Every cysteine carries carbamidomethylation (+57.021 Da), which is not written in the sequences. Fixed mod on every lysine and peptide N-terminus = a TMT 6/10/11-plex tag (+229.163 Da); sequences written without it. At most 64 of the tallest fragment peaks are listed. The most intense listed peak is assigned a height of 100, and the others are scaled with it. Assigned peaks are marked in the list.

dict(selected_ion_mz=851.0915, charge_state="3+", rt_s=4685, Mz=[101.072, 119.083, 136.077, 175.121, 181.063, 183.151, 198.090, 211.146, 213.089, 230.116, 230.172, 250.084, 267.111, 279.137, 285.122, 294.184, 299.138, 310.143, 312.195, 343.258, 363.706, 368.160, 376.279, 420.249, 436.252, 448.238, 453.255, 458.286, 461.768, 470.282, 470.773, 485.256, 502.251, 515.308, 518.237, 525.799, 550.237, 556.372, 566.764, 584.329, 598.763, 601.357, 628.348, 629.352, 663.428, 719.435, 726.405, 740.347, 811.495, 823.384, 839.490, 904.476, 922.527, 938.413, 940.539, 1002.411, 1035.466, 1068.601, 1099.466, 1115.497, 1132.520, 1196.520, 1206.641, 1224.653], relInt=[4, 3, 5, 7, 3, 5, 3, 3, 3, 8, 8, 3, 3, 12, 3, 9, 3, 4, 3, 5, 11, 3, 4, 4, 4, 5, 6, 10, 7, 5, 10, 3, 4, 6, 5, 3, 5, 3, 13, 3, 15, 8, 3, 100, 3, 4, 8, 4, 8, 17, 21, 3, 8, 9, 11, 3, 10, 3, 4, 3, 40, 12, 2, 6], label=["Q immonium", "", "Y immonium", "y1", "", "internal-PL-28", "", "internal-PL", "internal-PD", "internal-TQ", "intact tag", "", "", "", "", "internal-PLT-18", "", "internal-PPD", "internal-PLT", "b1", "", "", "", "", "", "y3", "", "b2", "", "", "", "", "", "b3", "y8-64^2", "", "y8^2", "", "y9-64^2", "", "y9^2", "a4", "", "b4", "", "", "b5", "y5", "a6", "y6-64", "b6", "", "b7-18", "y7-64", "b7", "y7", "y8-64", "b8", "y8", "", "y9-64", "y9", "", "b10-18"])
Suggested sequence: LDGNPLTQSSLPPDM(ox)YECLR 99%
Mods: oxidation on M15 | Monoisotopic mass: 2550.2297 Da | Precursor error: +9.0 ppm | Explained intensity: 76% | Order not shown by the fragments: S9-L11, D14-M15, Y16-E17, C18-L19

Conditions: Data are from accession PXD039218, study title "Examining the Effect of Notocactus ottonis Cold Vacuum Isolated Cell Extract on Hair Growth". Sample conditions: organism: Mus musculus; material: skin; treatment: vehicle (propylene glycol, ethanol, water); time: 1 week; fraction: 4. The protease used was trypsin. MS/MS on Q Exactive, fragmentation by HCD.